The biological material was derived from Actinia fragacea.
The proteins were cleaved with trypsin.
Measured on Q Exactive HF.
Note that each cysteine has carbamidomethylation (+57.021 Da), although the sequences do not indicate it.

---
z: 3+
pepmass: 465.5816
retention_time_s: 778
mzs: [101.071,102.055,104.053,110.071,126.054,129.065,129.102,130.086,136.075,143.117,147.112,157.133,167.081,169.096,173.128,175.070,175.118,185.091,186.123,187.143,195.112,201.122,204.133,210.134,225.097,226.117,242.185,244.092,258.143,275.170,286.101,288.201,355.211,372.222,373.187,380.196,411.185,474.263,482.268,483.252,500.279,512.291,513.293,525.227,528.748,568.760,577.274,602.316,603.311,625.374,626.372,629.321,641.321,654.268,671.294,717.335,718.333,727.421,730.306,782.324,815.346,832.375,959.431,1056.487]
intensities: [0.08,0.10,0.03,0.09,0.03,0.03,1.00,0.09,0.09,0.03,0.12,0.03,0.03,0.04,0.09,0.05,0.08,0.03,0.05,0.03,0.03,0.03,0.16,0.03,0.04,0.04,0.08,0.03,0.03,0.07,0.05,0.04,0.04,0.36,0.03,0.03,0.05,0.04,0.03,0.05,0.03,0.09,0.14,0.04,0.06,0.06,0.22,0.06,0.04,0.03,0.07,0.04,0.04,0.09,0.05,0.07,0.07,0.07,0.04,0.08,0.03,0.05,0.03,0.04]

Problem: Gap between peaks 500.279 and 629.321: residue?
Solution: Peak-to-peak difference 129.042; matches glutamate (E), residue mass 129.043.

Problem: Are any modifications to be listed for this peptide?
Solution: Nope.

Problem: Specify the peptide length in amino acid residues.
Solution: The peptide has 13 residues.

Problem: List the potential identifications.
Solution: LKPPSENEQPAGK
Chance of being right: 99%

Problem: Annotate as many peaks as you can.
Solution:
101.071 → immonium Q
102.055 → immonium E
129.102 → y1-H2O
130.086 → y1-NH3
147.112 → y1
186.123 → y2-H2O
204.133 → y2
210.134 → b4-NH3^2
226.117 → int. PAG
242.185 → b2
258.143 → y3-NH3
275.170 → y3
372.222 → y4
411.185 → int. PPSE
483.252 → y5-NH3
500.279 → y5
525.227 → int. PPSEN
528.748 → y10^2
568.760 → y11-NH3^2
577.274 → y11^2
629.321 → y6
641.321 → y12^2
654.268 → int. PPSENE
959.431 → y9
1056.487 → y10

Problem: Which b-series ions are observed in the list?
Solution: b2.